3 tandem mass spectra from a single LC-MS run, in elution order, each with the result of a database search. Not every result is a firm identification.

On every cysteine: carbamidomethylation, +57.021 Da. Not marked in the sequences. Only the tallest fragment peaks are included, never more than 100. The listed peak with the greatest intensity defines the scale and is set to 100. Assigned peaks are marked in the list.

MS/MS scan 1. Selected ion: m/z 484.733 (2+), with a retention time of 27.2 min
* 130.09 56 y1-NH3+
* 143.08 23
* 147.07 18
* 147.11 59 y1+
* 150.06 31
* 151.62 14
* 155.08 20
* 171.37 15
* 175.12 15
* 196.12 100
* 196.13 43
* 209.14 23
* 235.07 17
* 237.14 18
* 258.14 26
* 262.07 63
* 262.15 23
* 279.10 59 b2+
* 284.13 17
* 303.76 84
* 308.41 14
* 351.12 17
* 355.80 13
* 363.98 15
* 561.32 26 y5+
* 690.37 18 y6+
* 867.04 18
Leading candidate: YDEEITAK (moderate)

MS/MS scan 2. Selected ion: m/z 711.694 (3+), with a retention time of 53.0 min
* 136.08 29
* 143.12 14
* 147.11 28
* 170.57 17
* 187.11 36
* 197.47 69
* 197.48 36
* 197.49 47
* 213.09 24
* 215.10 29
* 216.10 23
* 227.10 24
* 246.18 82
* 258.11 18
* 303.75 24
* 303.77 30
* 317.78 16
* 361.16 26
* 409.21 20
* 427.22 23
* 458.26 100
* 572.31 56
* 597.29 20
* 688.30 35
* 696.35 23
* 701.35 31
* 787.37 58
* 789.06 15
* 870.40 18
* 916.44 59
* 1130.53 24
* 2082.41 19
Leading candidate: no peptide assigned

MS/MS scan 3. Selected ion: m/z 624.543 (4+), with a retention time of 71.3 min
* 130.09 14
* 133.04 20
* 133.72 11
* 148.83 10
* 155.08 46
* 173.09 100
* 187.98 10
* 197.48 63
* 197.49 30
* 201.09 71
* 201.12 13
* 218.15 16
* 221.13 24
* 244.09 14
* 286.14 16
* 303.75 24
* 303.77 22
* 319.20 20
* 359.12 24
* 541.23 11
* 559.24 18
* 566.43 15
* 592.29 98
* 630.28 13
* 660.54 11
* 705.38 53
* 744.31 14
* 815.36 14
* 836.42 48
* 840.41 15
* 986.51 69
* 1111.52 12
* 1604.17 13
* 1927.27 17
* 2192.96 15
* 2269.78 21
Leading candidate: none found

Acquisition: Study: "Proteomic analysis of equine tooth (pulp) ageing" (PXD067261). Sample from Equus caballus. The sample: material: dental pulp of cheek tooth; extract: guanidine hydrochloride extract. Enzyme used for proteolysis: trypsin. Measured on Q Exactive HF.